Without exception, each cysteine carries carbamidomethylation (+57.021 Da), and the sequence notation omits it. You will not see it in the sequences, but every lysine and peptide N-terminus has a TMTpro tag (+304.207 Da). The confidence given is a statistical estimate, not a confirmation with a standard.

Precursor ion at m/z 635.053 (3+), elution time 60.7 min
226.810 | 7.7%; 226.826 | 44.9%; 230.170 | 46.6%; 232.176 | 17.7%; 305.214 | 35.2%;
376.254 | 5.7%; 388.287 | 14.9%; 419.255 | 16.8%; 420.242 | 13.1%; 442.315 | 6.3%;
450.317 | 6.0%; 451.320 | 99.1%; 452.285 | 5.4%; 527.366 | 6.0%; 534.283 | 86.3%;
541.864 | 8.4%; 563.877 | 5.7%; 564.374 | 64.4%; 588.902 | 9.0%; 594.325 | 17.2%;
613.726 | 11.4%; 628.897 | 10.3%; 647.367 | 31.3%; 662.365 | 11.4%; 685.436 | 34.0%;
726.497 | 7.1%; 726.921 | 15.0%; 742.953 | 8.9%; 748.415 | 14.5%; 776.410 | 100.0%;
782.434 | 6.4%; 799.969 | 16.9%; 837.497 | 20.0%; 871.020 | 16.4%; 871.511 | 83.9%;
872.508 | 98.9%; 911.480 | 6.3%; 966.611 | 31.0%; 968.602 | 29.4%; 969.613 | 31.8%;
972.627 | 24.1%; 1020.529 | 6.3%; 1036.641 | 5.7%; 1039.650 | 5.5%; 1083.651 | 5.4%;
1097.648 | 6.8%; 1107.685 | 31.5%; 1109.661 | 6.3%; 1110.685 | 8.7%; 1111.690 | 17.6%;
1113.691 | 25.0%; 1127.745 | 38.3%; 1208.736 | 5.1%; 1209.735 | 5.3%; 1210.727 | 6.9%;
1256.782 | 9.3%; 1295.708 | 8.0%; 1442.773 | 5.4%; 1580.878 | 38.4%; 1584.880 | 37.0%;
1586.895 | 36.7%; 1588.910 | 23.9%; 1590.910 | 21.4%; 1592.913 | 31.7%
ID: NDLEPFKK, very strong
Mods: only the fixed ones; Molecular formula: C69[13C]21H146N14[15N]6O23; Calculated mass: 1902.1396 Da; Bond coverage: 6 of 7; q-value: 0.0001; Protein match: Soluble lytic murein transglycosylase (Bd2711, Q6MJQ8); Measured neutral mass: 1902.137 Da
Ions assigned: 305.214 whole tag, 419.255 b1, 442.315 y2^2, 451.320 y1, 534.283 b2, 564.374 y4^2, 628.897 y5^2, 647.367 b3, 685.436 y6^2, 726.921 b7^2, 742.953 y7^2, 748.415 a4, 776.410 b4, 1020.529 b6, 1127.745 y4, 1256.782 y5

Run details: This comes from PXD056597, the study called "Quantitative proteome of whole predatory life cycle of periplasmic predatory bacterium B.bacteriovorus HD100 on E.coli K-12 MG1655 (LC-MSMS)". Organism of origin: Bdellovibrio bacteriovorus HD100. Recorded for this sample: strain: HD100 and K-12 MG1655; material: cell pellet; genotype: wild type; medium: Ca/HEPES buffer. The digestion used trypsin. Which instrument? Orbitrap Fusion Lumos.